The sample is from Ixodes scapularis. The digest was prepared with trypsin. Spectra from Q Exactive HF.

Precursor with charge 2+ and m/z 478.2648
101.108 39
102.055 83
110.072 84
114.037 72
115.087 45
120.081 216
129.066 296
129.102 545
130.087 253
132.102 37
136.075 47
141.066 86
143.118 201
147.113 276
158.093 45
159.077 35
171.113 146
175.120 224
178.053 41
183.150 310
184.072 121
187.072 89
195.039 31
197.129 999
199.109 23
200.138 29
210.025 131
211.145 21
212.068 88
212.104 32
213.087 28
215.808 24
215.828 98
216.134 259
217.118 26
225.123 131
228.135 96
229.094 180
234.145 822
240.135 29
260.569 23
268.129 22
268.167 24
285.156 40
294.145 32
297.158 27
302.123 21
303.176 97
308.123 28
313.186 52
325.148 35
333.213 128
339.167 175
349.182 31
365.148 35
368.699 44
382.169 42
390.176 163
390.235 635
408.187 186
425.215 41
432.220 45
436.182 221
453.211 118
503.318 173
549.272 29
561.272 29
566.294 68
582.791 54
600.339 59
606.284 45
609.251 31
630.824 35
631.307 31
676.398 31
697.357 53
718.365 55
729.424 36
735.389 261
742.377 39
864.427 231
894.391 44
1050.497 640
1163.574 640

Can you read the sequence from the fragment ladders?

The 2+ precursor at m/z 478.2648 corresponds to a neutral mass of 954.515 Da.

With water plus a proton (19.018) as the starting point, the y ladder from the C-terminus reads:
y1 147.113: +128.095 = K
y2 234.145: +87.032 = S
y3 333.213: +99.068 = V
y4 390.235: +57.022 = G
y5 503.318: +113.083 = L/I
Step from the last y ion to MH+: 452.20 = a gap that this step does not resolve

b ladder, read from the N-terminal end, beginning with a proton (1.007):
b(n) 225.123: +224.116 = a gap that this step does not resolve
b(n) 339.167: +114.044 = N
b(n) 453.211: +114.044 = N
b(n) 566.294: +113.083 = L/I

That gives {224.116}NNLGVSK; these steps do not settle the rest. L stands for leucine or isoleucine, which have the same mass.

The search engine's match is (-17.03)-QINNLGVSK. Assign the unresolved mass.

- (-17.03)-QI: calculated 224.116, observed 224.116
Total: 954.513 Da calculated, 954.515 Da from the precursor.

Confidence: 0.99
Peak assignments: y1 +K 147.113; y2 +S 234.145; y3 +V 333.213; y4 +G 390.235; y5 +L 503.318; b2 +(-17.03)-QI 225.123; b3 +N 339.167; b4 +N 453.211; b5 +L 566.294; y1-H2O 129.102; y1-NH3 130.087; y2-H2O 216.134; y2-NH3 217.118; y6-NH3 600.339; b4-NH3 436.182; b5-NH3 549.272; b6-NH3 606.284; a2 197.129; a4 425.215; int. NLG 285.156; imm. K 101.108
Looks chimeric with: VAPLGEEFREGAR/3 at m/z 477.58, with b2 171.113; y1 175.120; b3 268.167; y3 303.176; y4 432.220; y6 735.389; y7 864.427; y9 1050.497; y10 1163.574